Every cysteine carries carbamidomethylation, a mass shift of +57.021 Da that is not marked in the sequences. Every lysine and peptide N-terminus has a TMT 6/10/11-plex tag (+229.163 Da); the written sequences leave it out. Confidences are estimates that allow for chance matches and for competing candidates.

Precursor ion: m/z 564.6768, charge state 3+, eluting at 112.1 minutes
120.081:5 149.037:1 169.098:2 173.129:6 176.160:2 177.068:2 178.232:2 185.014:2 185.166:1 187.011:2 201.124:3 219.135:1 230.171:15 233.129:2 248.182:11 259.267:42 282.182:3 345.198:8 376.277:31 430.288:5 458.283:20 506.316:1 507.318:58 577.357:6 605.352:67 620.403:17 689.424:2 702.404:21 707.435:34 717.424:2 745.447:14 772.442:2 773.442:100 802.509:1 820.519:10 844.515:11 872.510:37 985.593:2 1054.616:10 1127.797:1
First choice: DIFPAVLSLMK
How sure: 99%
Molecular formula: C74[13C]8H136N14[15N]2O19S
Monoisotopic mass: 1691.0097 Da
Precursor mass error: -0.7 ppm
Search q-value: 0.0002
Taxon: Bacillus subtilis
Measured neutral mass: 1691.009 Da
Interpreted peaks: 120.081 -> imm F; 169.098 -> internal PA; 173.129 -> internal LS-CO; 201.124 -> internal LS; 230.171 -> whole tag; 345.198 -> b1; 376.277 -> y1; 430.288 -> a2; 458.283 -> b2; 507.318 -> y2; 577.357 -> a3; 605.352 -> b3; 620.403 -> y3; 689.424 -> y4-H2O; 702.404 -> b4; 707.435 -> y4; 745.447 -> a5; 773.442 -> b5; 802.509 -> y5-H2O; 820.519 -> y5; 844.515 -> a6; 872.510 -> b6; 985.593 -> b7; 1054.616 -> b8-H2O

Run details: Species: Bacillus subtilis PY79. Experimental condition: strain: PY79; material: mature spores; extract: high pH reversed-phase peptide fraction; fraction: 8. The proteins had been digested by trypsin. Acquisition was done on Orbitrap Fusion.